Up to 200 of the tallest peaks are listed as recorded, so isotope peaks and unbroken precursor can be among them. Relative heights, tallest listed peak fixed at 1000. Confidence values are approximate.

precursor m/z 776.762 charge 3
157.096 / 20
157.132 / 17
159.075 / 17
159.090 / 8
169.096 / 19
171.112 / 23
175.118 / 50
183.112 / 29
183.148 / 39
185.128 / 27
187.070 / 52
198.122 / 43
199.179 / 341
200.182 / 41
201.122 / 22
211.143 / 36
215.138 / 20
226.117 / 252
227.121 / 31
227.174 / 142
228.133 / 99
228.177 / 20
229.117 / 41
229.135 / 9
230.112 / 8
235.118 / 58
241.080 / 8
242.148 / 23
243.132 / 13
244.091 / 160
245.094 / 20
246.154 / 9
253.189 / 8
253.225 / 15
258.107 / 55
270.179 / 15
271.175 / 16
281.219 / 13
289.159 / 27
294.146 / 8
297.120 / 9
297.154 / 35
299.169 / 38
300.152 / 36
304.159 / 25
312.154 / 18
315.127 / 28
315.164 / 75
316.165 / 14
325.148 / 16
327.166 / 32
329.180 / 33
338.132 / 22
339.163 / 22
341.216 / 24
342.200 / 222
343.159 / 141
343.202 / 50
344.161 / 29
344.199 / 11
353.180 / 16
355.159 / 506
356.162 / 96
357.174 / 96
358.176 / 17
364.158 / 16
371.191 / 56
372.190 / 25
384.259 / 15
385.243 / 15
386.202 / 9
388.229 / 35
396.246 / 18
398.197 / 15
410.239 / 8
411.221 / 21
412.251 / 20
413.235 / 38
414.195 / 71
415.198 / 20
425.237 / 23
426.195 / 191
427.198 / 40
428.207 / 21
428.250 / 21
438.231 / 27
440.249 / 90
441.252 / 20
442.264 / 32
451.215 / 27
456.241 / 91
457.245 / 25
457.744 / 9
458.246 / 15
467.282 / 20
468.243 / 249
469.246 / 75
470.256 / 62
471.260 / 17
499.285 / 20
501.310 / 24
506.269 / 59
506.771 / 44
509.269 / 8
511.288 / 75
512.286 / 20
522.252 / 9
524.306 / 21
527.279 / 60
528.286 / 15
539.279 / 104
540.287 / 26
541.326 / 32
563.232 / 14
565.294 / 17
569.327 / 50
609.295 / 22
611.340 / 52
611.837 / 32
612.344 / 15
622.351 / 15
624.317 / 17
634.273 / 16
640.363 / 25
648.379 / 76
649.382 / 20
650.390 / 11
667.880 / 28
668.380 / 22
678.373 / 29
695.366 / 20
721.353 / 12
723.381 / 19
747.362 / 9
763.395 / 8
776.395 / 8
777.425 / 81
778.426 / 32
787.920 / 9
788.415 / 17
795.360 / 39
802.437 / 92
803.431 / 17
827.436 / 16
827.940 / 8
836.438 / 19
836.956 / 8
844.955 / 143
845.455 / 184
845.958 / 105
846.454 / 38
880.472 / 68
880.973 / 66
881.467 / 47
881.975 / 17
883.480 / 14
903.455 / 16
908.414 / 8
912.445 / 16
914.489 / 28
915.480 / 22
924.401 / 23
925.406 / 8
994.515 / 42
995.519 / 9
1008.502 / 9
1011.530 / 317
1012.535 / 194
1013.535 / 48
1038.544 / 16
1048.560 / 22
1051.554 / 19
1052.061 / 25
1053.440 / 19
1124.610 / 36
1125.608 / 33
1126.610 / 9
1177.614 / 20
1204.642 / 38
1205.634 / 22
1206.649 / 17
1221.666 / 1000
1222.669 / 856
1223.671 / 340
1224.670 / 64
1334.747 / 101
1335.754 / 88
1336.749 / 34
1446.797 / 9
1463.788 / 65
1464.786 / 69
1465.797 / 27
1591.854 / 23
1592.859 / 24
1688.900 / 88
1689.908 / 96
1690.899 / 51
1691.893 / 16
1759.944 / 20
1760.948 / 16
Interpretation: LLDAGVAPQEIPLPHEFLVNR
Match confidence: 0.99
PTMs: none
Cleavages seen: 18 of 20
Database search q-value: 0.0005
Precursor neutral mass: 2327.264 Da
Peak identities: GV internal (157.096), DA-28 internal (159.075), AP internal (169.096), VA internal (171.112), y1 (175.118), IP-28 internal (183.148), DA internal (187.070), PQ-28 internal (198.122), a2 (199.179), a2 13C (200.182), LD-28 internal (201.122), IP internal (211.143), EI-28 internal (215.138), PQ internal (226.117), PQ internal 13C (227.121), b2 (227.174), AGV internal (228.133), b2 13C (228.177), LD internal (229.117), AGV internal 13C (229.135), QE-28 internal (230.112), PH internal (235.118), EI internal (243.132), DAG internal (244.091), DAG internal 13C (245.094), QE internal (258.107), y2 (289.159), APQ internal (297.154), AGVA internal (299.169), LDA internal (300.152), b3 (342.200), DAGV internal (343.159), b3 13C (343.202), DAGV internal 13C (344.161), QEI-18 internal (353.180), PQE internal (355.159), PQE internal 13C (356.162), LDAG internal (357.174), LDAG internal 13C (358.176), PHE internal (364.158), QEI internal (371.191), a4 (385.243), y3 (388.229), b4 (413.235), APQE internal (426.195), APQE internal 13C (427.198), a5 (442.264), PQEI internal (468.243), PQEI internal 13C (469.246), b5 (470.256), b5 13C (471.260), y4 (501.310), y8^2 (506.269), y8^2 13C (506.771), PQEIP internal (565.294), b6 (569.327), y10^2 (611.340), y10^2 13C (611.837), y10^2 13C2 (612.344), b7-18 (622.351), b7 (640.363), y5 (648.379), y5 13C (649.382), y5 13C2 (650.390), y11^2 (667.880), y11^2 13C (668.380), PHEFLV internal (723.381), y13-17^2 (787.920), y13-17^2 13C (788.415), y14-17^2 (836.438), y14^2 (844.955), y14^2 13C (845.455), y14^2 13C2 (845.958), y14^2 13C3 (846.454), y15^2 (880.472), y15^2 13C (880.973), y7 (914.489), b10 (994.515), b10 13C (995.519), y8 (1011.530), y8 13C (1012.535), y8 13C2 (1013.535), y19^2 (1051.554), y19^2 13C (1052.061), y9 (1124.610), y9 13C (1125.608), y9 13C2 (1126.610), b12 (1204.642), y10 (1221.666), y10 13C (1222.669), y10 13C2 (1223.671), y10 13C3 (1224.670), y11 (1334.747), y11 13C (1335.754), y11 13C2 (1336.749), y12 (1463.788), y12 13C (1464.786), y12 13C2 (1465.797), y13 (1591.854), y13 13C (1592.859), y14 (1688.900), y14 13C (1689.908), y14 13C2 (1690.899), y14 13C3 (1691.893), y15 (1759.944), y15 13C (1760.948)

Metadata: The peptides come from proteins digested with trypsin. Tandem mass spectra were obtained on Q Exactive by means of HCD fragmentation.